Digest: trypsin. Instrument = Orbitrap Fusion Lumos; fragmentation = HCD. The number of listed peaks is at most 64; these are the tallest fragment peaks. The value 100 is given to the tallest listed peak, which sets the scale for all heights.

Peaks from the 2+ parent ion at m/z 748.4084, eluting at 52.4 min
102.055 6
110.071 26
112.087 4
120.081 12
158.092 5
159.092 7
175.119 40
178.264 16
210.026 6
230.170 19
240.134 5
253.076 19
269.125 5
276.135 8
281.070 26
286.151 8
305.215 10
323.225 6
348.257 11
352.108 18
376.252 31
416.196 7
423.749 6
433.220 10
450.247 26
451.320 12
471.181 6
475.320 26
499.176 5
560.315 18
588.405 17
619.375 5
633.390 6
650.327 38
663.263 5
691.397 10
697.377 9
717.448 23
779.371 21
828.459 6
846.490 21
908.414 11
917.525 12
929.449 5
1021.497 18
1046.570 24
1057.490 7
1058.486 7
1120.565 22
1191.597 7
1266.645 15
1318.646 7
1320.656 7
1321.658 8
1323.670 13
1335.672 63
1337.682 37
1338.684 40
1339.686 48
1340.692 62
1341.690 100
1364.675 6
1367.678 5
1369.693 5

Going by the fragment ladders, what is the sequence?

The precursor ion at m/z 748.4084 carries charge 2+, so its neutral mass is 1494.802 Da.

y ladder from the C-terminus, baseline water + proton = 19.018:
y1 175.119: +156.101 = R
y3 450.247: +275.128 = a gap (could be F + Q, in either order)
y5 650.327: +200.080 = a gap (could be A + E, in either order)
y6 779.371: +129.044 = E
y7 908.414: +129.043 = E
y8 1021.497: +113.083 = L/I
y9 1120.565: +99.068 = V
Subtracting the last y ion from MH+: 375.24 = A with the terminal +304.21

Beginning at a proton (1.007), read the b ions from the N-terminus:
b1 376.252: +375.245 = A with the terminal +304.21
b2 475.320: +99.068 = V
b3 588.405: +113.085 = L/I
b4 717.448: +129.043 = E
b5 846.490: +129.042 = E
b6 917.525: +71.035 = A
b7 1046.570: +129.045 = E
End of the b ladder to MH+ - H2O: 431.23 = a gap, left open

Result: (tmtpro)-AVLEEAE[275.128]R, incomplete where a mass is shown. Any L could be I.

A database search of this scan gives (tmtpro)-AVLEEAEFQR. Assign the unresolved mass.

FQ accounts for the 275.128 gap (calc. 275.127).
Whole peptide: calculated 1494.800 Da, measured 1494.802.

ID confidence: secure
Peak identities: 175.119 -> y1 | 450.247 -> y3 | 650.327 -> y5 | 779.371 -> y6 | 908.414 -> y7 | 1021.497 -> y8 | 1120.565 -> y9 | 376.252 -> b1 | 475.320 -> b2 | 588.405 -> b3 | 717.448 -> b4 | 846.490 -> b5 | 917.525 -> b6 | 1046.570 -> b7 | 158.092 -> y1-NH3 | 286.151 -> y2-NH3 | 433.220 -> y3-NH3 | 348.257 -> a1 | 102.055 -> Imm-E | 112.087 -> Imm-R-NH3 | 120.081 -> Imm-F | 305.215 -> tag ion